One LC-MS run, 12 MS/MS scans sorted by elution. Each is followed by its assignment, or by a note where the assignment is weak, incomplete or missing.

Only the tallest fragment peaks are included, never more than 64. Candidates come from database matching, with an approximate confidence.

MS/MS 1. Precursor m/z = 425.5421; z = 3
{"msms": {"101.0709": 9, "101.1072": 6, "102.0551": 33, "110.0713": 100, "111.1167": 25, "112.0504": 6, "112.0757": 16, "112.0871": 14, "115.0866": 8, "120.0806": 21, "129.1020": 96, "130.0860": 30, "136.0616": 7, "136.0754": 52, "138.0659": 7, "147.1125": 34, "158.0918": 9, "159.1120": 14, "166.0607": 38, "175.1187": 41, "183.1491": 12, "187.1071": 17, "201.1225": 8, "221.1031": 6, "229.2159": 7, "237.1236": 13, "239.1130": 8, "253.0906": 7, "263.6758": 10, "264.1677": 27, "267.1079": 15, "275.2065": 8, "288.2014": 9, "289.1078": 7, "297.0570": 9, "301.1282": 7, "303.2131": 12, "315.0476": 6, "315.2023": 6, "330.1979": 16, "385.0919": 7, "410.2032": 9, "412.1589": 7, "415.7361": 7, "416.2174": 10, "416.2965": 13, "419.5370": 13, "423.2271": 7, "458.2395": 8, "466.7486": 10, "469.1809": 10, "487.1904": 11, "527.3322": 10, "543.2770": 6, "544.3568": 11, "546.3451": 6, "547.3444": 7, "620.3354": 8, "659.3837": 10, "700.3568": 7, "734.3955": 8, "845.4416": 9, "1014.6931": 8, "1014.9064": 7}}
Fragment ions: 101.0709 = immonium Q, 101.1072 = immonium K, 102.0551 = immonium E, 110.0713 = immonium H, 112.0871 = immonium R-NH3, 129.1020 = y1-H2O, 130.0860 = y1-NH3, 136.0754 = immonium Y, 138.0659 = a1, 147.1125 = y1, 166.0607 = b1, 239.1130 = a2, 264.1677 = y4-NH3^2, 267.1079 = b2, 303.2131 = y2, 330.1979 = y5^2, 412.1589 = b3-H2O, 416.2965 = y3, 419.5370 = prec-H2O^3, 423.2271 = y7^2, 469.1809 = b4-H2O, 487.1904 = b4, 527.3322 = y4-NH3, 544.3568 = y4, 659.3837 = y5, 845.4416 = y7
Sequence: [+27.9949]-HTYGEDQIRK - strong
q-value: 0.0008; Protein's organism: Caulobacter vibrioides

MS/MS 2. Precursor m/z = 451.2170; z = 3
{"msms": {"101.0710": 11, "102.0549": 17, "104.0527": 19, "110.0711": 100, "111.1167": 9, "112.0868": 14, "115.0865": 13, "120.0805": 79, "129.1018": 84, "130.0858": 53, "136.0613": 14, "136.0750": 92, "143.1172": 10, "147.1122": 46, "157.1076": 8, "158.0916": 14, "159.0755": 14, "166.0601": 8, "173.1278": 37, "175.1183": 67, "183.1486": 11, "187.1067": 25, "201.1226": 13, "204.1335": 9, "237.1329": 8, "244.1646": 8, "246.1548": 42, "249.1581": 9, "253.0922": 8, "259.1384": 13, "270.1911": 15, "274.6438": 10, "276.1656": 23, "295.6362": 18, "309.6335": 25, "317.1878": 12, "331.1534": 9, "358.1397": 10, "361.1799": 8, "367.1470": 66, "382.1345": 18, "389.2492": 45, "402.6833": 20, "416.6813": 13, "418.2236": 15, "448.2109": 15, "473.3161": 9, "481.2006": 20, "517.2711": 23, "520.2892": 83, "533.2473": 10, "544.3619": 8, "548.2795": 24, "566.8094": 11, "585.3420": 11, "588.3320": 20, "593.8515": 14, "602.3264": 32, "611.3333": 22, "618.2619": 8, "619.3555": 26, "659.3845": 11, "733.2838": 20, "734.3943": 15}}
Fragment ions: 102.0549 = immonium E, 104.0527 = immonium M, 110.0711 = immonium H, 112.0868 = immonium R-NH3, 157.1076 = y1-H2O, 158.0916 = y1-NH3, 175.1183 = y1, 259.1384 = y2-NH3, 276.1656 = y2, 309.6335 = b5^2, 358.1397 = b6-H2O^2, 367.1470 = b6^2, 382.1345 = b3, 389.2492 = y3, 416.6813 = b7^2, 481.2006 = b4, 520.2892 = y4, 602.3264 = y5-NH3, 618.2619 = b5, 619.3555 = y5, 733.2838 = b6
Sequence: [+27.9949]-ESHVHDVMITR - strong
Protein's organism: Caulobacter vibrioides

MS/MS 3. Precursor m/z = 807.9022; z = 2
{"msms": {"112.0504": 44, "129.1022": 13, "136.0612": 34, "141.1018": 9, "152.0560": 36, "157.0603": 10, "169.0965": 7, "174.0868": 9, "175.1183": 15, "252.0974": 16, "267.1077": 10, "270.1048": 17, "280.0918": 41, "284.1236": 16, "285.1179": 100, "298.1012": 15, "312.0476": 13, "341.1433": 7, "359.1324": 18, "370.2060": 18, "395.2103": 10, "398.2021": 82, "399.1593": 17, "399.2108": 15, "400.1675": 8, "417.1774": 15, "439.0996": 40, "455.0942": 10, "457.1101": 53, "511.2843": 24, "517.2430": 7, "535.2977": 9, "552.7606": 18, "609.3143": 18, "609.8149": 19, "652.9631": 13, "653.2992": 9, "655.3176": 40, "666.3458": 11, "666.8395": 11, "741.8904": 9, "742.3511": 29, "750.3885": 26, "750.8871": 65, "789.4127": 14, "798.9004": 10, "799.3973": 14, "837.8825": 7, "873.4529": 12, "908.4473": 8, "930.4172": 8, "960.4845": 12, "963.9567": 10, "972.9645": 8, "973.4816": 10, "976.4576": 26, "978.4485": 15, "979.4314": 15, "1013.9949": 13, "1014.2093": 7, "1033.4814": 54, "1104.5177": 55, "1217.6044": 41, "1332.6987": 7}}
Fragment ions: 157.0603 = b1, 175.1183 = y1, 267.1077 = b2-H2O, 285.1179 = b2, 370.2060 = a3, 398.2021 = b3, 511.2843 = b4, 517.2430 = y9^2, 552.7606 = y10^2, 655.3176 = y5, 742.3511 = y6, 798.9004 = prec-H2O^2, 799.3973 = prec-NH3^2, 873.4529 = b8, 960.4845 = b9, 976.4576 = y8, 1033.4814 = y9, 1104.5177 = y10, 1217.6044 = y11
Sequence: [+27.9949]-QQIIAGPHSPGYYR - strong
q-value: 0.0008; Protein's organism: Caulobacter vibrioides

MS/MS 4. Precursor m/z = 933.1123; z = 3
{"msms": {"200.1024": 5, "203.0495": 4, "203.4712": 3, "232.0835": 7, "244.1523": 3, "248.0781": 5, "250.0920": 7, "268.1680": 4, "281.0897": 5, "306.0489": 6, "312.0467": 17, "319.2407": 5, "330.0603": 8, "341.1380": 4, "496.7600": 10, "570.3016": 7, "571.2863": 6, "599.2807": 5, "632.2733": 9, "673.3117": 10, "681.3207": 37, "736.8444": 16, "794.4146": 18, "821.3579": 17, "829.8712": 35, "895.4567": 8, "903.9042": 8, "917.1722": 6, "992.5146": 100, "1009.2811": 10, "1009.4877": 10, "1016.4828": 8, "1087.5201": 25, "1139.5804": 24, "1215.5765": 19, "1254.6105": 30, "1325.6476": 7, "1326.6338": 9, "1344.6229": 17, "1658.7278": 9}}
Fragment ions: 200.1024 = int AQ, 281.0897 = b2, 496.7600 = y10^2, 570.3016 = y11^2, 599.2807 = b11-H2O^2, 632.2733 = b5, 681.3207 = y7, 736.8444 = b13^2, 794.4146 = y8, 821.3579 = b15-NH3^2, 829.8712 = b15^2, 895.4567 = y9, 992.5146 = y10, 1016.4828 = b9, 1087.5201 = b10, 1139.5804 = y11, 1215.5765 = b11, 1254.6105 = y12, 1325.6476 = y13, 1326.6338 = b12-H2O, 1344.6229 = b12, 1658.7278 = b15
Sequence: [+27.9949]-HDLTHPSTVAQEQADFPTLGGSAAYR - moderate

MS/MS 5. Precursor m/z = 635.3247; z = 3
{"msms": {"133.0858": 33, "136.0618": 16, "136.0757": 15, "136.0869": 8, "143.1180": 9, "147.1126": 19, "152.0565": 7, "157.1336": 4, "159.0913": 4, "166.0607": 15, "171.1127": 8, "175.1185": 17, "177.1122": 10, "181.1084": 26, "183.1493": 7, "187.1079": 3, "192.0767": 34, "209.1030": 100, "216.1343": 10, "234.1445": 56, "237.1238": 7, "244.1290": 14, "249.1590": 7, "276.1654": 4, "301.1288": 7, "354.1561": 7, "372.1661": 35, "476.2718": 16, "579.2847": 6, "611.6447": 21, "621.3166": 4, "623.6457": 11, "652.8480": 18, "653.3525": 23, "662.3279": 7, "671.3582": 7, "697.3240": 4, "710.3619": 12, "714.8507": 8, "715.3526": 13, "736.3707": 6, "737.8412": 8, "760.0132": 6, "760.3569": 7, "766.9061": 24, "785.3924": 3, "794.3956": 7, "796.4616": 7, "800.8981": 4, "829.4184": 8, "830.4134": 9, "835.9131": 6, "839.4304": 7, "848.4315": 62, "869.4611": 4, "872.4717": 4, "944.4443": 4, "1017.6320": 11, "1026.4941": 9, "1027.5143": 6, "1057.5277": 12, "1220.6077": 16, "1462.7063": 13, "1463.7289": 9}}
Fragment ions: 136.0757 = immonium Y, 147.1126 = y1, 181.1084 = a2, 209.1030 = b2, 216.1343 = y2-H2O, 234.1445 = y2, 301.1288 = int HY, 354.1561 = b3-H2O, 372.1661 = b3, 476.2718 = y4, 611.6447 = y15^3, 652.8480 = y11^2, 653.3525 = y11^2 iso1, 662.3279 = y6, 710.3619 = y12^2, 714.8507 = b12^2, 715.3526 = b12^2 iso1, 766.9061 = y13^2, 835.9131 = b14^2, 839.4304 = y14-H2O^2, 848.4315 = y14^2, 872.4717 = y8
Sequence: AHYLDFERPIADLESK - very strong
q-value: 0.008; Protein's organism: Caulobacter vibrioides

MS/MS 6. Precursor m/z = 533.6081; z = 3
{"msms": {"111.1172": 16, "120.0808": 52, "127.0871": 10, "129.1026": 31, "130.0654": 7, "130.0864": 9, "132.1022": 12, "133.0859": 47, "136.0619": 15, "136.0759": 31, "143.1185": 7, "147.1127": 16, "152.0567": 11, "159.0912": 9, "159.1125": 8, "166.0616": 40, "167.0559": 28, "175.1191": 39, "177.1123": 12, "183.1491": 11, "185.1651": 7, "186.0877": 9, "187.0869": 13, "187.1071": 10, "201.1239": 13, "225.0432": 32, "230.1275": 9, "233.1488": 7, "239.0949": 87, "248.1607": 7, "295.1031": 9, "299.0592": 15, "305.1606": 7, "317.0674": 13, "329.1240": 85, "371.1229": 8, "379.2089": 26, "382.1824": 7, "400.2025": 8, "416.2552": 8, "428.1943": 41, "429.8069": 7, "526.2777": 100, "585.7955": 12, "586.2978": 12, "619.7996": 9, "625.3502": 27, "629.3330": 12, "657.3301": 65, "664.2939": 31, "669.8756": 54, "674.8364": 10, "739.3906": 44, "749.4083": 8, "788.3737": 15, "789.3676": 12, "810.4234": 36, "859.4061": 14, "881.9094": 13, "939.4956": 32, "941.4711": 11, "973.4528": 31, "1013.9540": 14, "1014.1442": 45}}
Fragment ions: 120.0808 = immonium F, 175.1191 = y1, 305.1606 = y2-NH3, 379.2089 = y3, 526.2777 = y4, 586.2978 = b6, 625.3502 = y5, 629.3330 = a7, 657.3301 = b7, 739.3906 = y6, 788.3737 = b8, 810.4234 = y7, 859.4061 = b9, 941.4711 = y8, 973.4528 = b10
Sequence: GRSPSTAMANVFGFR isolated at M+1 - strong
Protein's organism: Caulobacter vibrioides

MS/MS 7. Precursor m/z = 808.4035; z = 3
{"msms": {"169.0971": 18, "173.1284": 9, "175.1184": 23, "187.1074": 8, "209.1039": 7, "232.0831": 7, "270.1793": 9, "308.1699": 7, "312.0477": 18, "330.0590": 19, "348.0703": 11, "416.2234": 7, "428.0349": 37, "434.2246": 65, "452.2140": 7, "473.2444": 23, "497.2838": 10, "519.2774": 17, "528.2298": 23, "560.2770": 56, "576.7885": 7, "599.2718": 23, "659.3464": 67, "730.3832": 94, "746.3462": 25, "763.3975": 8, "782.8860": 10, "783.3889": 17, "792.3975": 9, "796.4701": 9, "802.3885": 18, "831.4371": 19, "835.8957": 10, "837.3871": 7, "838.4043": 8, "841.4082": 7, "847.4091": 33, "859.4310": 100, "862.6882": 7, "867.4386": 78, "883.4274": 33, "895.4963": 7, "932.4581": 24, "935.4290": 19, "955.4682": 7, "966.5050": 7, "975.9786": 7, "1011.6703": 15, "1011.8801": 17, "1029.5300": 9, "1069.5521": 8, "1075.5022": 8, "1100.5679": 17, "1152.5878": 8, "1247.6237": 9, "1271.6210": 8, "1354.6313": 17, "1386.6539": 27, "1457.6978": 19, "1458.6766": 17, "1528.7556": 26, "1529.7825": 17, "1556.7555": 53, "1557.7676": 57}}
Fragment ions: 169.0971 = int VS-H2O, 175.1184 = y1, 187.1074 = int VS, 209.1039 = int HA, 308.1699 = int AVH, 416.2234 = y4, 434.2246 = y9^2, 473.2444 = y5, 519.2774 = y11^2, 528.2298 = int PLSDD, 560.2770 = y6, 576.7885 = y12^2, 599.2718 = b5, 659.3464 = y7, 730.3832 = y8, 746.3462 = b6, 782.8860 = y16^2, 783.3889 = y16^2 iso1, 802.3885 = prec-H2O^3, 831.4371 = a7, 838.4043 = b15-H2O^2, 841.4082 = b7-H2O, 847.4091 = b15^2, 859.4310 = b7, 867.4386 = y9, 932.4581 = b17^2, 966.5050 = y10, 975.9786 = b18^2, 1069.5521 = b9, 1271.6210 = b11, 1354.6313 = y14, 1386.6539 = b12, 1457.6978 = b13, 1528.7556 = a14, 1556.7555 = b14, 1557.7676 = b14 iso1
Sequence: [+27.9949]-SRTPEFLPLSDDAVHAVSGPSGR - very weak / SRT[+27.9949]PEFLPLSDDAVHAVSGPSGR - very weak / S[+27.9949]RTPEFLPLSDDAVHAVSGPSGR - very weak

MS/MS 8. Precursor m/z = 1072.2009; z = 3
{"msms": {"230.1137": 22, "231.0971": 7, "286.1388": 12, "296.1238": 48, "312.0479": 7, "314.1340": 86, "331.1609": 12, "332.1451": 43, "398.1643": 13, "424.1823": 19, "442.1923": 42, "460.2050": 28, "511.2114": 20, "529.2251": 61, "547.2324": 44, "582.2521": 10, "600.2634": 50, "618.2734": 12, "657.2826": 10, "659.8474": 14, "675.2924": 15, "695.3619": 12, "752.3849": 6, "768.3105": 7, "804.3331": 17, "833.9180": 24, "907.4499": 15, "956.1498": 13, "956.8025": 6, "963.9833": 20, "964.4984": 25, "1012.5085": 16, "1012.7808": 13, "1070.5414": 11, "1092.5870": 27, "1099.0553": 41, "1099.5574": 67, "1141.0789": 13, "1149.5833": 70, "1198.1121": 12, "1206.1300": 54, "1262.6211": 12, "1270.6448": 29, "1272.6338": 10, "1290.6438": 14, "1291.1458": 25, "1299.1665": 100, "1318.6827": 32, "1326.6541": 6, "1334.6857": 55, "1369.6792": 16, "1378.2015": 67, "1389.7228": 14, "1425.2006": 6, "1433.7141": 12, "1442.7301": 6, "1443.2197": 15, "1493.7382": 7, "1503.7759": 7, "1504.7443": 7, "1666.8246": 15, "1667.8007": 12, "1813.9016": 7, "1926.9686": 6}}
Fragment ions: 230.1137 = int TQ, 231.0971 = b2, 314.1340 = b3-H2O, 331.1609 = int TTQ, 332.1451 = b3, 442.1923 = b4-H2O, 460.2050 = b4, 529.2251 = b5-H2O, 547.2324 = b5, 600.2634 = b6-H2O, 618.2734 = b6, 657.2826 = b7-H2O, 659.8474 = y11^2, 675.2924 = b7, 695.3619 = y12^2, 752.3849 = y13^2, 804.3331 = b8, 833.9180 = y14^2, 907.4499 = y15^2, 963.9833 = y16^2, 1070.5414 = y18^2, 1092.5870 = y9, 1099.0553 = y19^2, 1099.5574 = y19^2 iso1, 1141.0789 = y20-NH3^2, 1149.5833 = y20^2, 1206.1300 = y21^2, 1270.6448 = y22^2, 1290.6438 = y23-NH3^2, 1291.1458 = y23-NH3^2 iso1, 1299.1665 = y23^2, 1318.6827 = y11, 1334.6857 = y24^2, 1369.6792 = y25-NH3^2, 1378.2015 = y25^2, 1389.7228 = y12, 1433.7141 = y26-NH3^2, 1503.7759 = y13, 1666.8246 = y14, 1813.9016 = y15, 1926.9686 = y16
Sequence: [+27.9949]-TTTQSAGEITGNVLFYNAPEPLNREQHAK - strong
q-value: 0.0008; Protein's organism: Caulobacter vibrioides

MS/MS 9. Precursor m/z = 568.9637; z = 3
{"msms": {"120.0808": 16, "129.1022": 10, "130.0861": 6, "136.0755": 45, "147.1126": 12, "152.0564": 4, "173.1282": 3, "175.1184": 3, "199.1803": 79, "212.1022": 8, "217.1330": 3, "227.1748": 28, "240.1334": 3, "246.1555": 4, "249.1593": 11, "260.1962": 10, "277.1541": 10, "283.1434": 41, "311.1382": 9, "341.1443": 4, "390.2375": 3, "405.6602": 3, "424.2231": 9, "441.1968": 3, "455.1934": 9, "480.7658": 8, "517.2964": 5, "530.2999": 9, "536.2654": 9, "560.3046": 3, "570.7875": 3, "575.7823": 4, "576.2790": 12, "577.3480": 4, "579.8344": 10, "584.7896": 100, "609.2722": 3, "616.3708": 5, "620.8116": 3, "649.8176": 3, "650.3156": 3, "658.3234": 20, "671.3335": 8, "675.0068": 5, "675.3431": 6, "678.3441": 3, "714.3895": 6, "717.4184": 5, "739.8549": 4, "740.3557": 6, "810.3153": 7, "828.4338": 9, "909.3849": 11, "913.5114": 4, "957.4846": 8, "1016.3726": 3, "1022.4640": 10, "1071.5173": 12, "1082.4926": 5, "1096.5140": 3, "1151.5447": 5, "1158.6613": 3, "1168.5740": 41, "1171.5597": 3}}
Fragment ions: 120.0808 = immonium F, 129.1022 = y1-H2O, 130.0861 = y1-NH3, 136.0755 = immonium Y, 147.1126 = y1, 199.1803 = a2, 212.1022 = int PN, 227.1748 = b2, 249.1593 = int LY-CO, 260.1962 = y2, 277.1541 = int LY, 283.1434 = int YF-CO, 311.1382 = int YF, 341.1443 = int PNE, 390.2375 = b3, 424.2231 = int LYF, 536.2654 = y8^2, 560.3046 = y4-NH3, 575.7823 = y9-H2O^2, 576.2790 = y9-NH3^2, 584.7896 = y9^2, 658.3234 = y10^2, 714.3895 = y5, 739.8549 = y11^2, 740.3557 = y11^2 iso1, 810.3153 = int PNENHW[+31.9898], 828.4338 = y6, 957.4846 = y7, 1071.5173 = y8, 1151.5447 = y9-NH3, 1168.5740 = y9
Sequence: LLYFPNENHW[+31.9898]VLK - strong
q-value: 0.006; Protein's organism: Caulobacter vibrioides

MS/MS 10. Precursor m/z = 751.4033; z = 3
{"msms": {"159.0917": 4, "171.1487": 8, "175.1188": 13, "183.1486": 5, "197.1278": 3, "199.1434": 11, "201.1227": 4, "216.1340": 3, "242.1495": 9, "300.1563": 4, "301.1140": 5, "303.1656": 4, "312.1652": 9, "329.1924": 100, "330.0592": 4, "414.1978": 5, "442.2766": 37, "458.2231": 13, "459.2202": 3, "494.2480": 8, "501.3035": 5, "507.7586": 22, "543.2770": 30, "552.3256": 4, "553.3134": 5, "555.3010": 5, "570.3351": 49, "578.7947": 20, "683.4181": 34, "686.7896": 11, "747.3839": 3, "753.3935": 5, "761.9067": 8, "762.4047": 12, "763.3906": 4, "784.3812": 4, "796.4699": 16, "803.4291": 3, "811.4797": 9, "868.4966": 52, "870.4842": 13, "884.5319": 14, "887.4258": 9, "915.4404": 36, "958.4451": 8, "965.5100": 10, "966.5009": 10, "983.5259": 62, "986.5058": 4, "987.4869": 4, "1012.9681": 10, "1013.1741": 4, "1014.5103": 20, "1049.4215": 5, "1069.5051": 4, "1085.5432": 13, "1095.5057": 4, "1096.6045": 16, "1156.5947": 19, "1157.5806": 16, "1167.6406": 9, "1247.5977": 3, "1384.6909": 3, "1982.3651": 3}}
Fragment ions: no ion series assigned
Sequence: not identified

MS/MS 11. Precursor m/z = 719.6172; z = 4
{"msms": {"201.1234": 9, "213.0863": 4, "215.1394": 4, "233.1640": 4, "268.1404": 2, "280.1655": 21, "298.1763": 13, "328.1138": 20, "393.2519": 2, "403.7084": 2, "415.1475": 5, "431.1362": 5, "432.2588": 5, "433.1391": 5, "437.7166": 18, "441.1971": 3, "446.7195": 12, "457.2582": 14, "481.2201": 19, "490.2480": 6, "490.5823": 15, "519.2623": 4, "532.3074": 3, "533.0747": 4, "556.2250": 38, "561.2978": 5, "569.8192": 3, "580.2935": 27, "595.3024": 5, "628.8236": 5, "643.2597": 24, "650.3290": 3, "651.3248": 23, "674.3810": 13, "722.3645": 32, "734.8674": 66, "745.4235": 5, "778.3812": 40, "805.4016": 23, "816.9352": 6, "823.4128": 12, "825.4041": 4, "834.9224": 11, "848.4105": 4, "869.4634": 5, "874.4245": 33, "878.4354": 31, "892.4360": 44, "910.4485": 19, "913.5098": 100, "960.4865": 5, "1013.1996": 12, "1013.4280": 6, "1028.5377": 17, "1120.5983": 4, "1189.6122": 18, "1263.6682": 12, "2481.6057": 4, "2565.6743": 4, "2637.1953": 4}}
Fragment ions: 201.1234 = int LS, 213.0863 = int PD, 280.1655 = int SPL-H2O, 298.1763 = int SPL, 328.1138 = int PDD, 415.1475 = int SPDD, 432.2588 = y3, 441.1971 = int PDDL, 446.7195 = b9-H2O^2, 457.2582 = y8^2, 481.2201 = b4, 490.2480 = y13^3, 519.2623 = y14^3, 556.2250 = int PDDLD, 561.2978 = y4, 580.2935 = b5, 595.3024 = b12-H2O^2, 628.8236 = y11^2, 651.3248 = b6, 674.3810 = y5, 722.3645 = b7, 734.8674 = y13^2, 745.4235 = y6, 778.3812 = y14^2, 805.4016 = b8-H2O, 823.4128 = b8, 834.9224 = y15^2, 878.4354 = y16^2, 892.4360 = b9-H2O, 910.4485 = b9, 913.5098 = y8, 1028.5377 = y9, 1120.5983 = b11, 1189.6122 = b12-H2O
Sequence: [+27.9949]-IAMHVAATSPLSLSPDDLDPAAIEREK - moderate

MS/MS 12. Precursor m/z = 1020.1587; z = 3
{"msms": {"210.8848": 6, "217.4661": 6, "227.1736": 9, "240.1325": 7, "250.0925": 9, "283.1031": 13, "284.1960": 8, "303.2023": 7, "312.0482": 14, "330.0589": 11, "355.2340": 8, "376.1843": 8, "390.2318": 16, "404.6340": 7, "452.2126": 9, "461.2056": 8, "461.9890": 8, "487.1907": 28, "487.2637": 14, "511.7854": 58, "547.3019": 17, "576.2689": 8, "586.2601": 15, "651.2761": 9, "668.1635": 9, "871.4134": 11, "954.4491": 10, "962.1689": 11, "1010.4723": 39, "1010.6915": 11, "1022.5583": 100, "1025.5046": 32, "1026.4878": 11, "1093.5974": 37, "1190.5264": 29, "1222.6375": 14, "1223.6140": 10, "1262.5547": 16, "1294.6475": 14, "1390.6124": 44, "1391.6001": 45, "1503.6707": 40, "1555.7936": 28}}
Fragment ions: 283.1031 = b3-H2O, 303.2023 = y3, 376.1843 = int LFD, 390.2318 = y4, 487.1907 = b4, 511.7854 = y10^2, 547.3019 = y11^2, 586.2601 = b5, 871.4134 = b7, 1022.5583 = y10, 1093.5974 = y11, 1190.5264 = b10, 1222.6375 = y12, 1390.6124 = b12, 1503.6707 = b13, 1555.7936 = y15
Sequence: [+27.9949]-SGQWVERFGDAELFDAEAPVEHAVSVGK - very weak

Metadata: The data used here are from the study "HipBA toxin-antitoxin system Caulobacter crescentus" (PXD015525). The sample is from Caulobacter vibrioides NA1000. Sample details: strain: NA1000; material: cells; genotype: wild type; time: exponential phase; medium: PYE; extract: SCX fraction, IMAC phosphopeptide enrichment. Protein digestion was performed with trypsin. Data were collected with HCD fragmentation on Q Exactive.